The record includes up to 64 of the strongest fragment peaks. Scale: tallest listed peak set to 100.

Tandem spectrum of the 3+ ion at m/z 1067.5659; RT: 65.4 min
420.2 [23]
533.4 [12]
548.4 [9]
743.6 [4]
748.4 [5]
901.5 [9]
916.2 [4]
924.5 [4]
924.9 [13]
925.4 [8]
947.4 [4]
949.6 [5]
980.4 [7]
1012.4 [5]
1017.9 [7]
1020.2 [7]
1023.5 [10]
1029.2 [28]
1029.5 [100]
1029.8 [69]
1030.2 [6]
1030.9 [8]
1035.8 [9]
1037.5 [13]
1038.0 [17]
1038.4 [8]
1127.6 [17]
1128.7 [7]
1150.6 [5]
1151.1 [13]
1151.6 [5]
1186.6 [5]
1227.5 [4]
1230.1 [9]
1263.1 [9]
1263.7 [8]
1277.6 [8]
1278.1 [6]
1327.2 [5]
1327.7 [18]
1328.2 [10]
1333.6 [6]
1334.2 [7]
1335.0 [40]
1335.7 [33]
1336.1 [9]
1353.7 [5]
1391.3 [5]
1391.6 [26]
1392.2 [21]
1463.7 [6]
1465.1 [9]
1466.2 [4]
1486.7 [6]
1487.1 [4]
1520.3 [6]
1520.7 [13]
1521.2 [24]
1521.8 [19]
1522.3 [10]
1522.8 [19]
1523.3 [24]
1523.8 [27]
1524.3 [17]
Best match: (tmtpro)-DIPLSAPEPESRPEAETETVAEK(tmtpro)P (fairly high, 90%)
Modifications: a TMTpro tag on the N-terminus and a TMTpro tag on K23; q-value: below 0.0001; Source protein: Major facilitator superfamily MFS_1 (KY5_0290, A0A291Q1E1); Protein's organism: Streptomyces formicae; Precursor neutral mass: 3199.676 Da; Order not fixed by the main ion series: P3-L4, S5-A6, P7-E8, P9-E10, S11-A15, E16-V20
Peaks accounted for:
420.2 [23] = b1
533.4 [12] = b2
548.4 [9] = y2
743.6 [4] = b4
748.4 [5] = y4
901.5 [9] = b6
916.2 [4] = unknown
924.5 [4] = unknown
924.9 [13] = y14^2+
925.4 [8] = unknown
947.4 [4] = b15^2+
949.6 [5] = unknown
980.4 [7] = unknown
1012.4 [5] = unknown
1017.9 [7] = unknown
1020.2 [7] = unknown
1023.5 [10] = unknown
1029.2 [28] = unknown
1029.5 [100] = b23^3+
1029.8 [69] = unknown
1030.2 [6] = unknown
1030.9 [8] = unknown
1035.8 [9] = unknown
1037.5 [13] = unknown
1038.0 [17] = y16^2+
1038.4 [8] = unknown
1127.6 [17] = b8
1128.7 [7] = b8 isotope
1150.6 [5] = unknown
1151.1 [13] = y18^2+
1151.6 [5] = unknown
1186.6 [5] = unknown
1227.5 [4] = unknown
1230.1 [9] = y20^2+
1263.1 [9] = b21^2+
1263.7 [8] = unknown
1277.6 [8] = unknown
1278.1 [6] = unknown
1327.2 [5] = b22^2+
1327.7 [18] = unknown
1328.2 [10] = unknown
1333.6 [6] = unknown
1334.2 [7] = unknown
1335.0 [40] = y22^2+
1335.7 [33] = b10-H2O
1336.1 [9] = unknown
1353.7 [5] = b10
1391.3 [5] = unknown
1391.6 [26] = y23^2+
1392.2 [21] = unknown
1463.7 [6] = unknown
1465.1 [9] = unknown
1466.2 [4] = unknown
1486.7 [6] = unknown
1487.1 [4] = unknown
1520.3 [6] = unknown
1520.7 [13] = unknown
1521.2 [24] = unknown
1521.8 [19] = unknown
1522.3 [10] = unknown
1522.8 [19] = unknown
1523.3 [24] = unknown
1523.8 [27] = unknown
1524.3 [17] = unknown

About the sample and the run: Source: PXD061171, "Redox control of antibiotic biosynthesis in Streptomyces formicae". Source species: Streptomyces formicae. The sample: material: whole-cell biomass; medium: SFM agar; time: 5 days growth. Proteolysis: trypsin. Acquisition details: instrument Orbitrap Eclipse, fragmentation CID. The fragment scans are low resolution (about ±0.5 m/z).